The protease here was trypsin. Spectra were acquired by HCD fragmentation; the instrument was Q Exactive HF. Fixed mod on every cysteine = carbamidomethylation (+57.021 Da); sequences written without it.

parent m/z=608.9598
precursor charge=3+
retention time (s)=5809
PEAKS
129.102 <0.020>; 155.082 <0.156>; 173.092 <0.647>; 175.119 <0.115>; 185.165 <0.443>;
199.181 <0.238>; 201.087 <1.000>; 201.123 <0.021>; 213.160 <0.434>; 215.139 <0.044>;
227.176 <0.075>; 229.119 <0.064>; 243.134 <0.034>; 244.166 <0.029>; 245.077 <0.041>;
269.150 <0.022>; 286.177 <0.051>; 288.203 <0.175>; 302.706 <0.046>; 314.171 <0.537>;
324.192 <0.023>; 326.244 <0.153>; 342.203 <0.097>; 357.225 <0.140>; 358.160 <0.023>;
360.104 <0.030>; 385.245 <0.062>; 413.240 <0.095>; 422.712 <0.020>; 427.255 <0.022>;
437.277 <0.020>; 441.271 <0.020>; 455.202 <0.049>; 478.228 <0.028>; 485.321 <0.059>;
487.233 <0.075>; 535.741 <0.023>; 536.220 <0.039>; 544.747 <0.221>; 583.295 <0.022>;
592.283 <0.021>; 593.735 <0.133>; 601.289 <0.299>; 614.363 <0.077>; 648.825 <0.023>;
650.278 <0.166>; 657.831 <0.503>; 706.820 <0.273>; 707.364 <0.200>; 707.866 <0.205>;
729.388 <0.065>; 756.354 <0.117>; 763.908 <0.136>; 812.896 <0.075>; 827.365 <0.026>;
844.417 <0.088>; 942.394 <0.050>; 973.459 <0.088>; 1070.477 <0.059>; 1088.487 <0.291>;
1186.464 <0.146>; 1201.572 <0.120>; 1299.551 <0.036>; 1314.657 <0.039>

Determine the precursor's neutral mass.
That works out to 1823.858 Da: (m/z − 1.00728) × 3.

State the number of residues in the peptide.
Residue count: 15.

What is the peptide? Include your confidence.
- AELVLIDEDDEKS(ph)LR, 99%

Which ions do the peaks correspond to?
b2 201.09 | a2 173.09 | b3 314.17 | y11-98(2+) 657.83 | LV-28 internal 185.17 | LV internal 213.16 | y10-98(2+) 601.29 | y9-98 1088.49 | y11(2+) 706.82 | LI-28 internal 199.18 | y9-98(2+) 544.75 | y12-98(2+) iso1 707.87 | y12-98(2+) 707.36 | y2 288.20 | y10(2+) 650.28 | LVL internal 326.24 | y9 1186.46 | y3-98 357.23 | y13-98(2+) 763.91 | y9(2+) 593.74 | y10-98 1201.57 | y12(2+) 756.35 | y1 175.12 | ELV internal 342.20 | b4 413.24 | y7-98 844.42 | y8-98 973.46 | y5-98 614.36 | LI internal 227.18 | y13(2+) 812.90 | y8-98(2+) 487.23 | y6-98 729.39 | ID internal 229.12 | a4 385.25 | y4-98 485.32 | a3 286.18 | y7 942.39 | y3 455.20 | EL-28 internal 215.14 | DE internal 245.08 | y11-98 1314.66 | y8(2+) 536.22 | y10 1299.55 | EL internal 243.13 | DED internal 360.10 | y6 827.37 | ELV-18 internal 324.19 | IDE internal 358.16 | y4 583.30 | ID-28 internal 201.12 | VLID internal 441.27 | y7-98(2+) 422.71

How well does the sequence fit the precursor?
Calc. m/z 608.9591, error +1.2 ppm.

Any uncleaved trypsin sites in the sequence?
Yes, 1: after K12.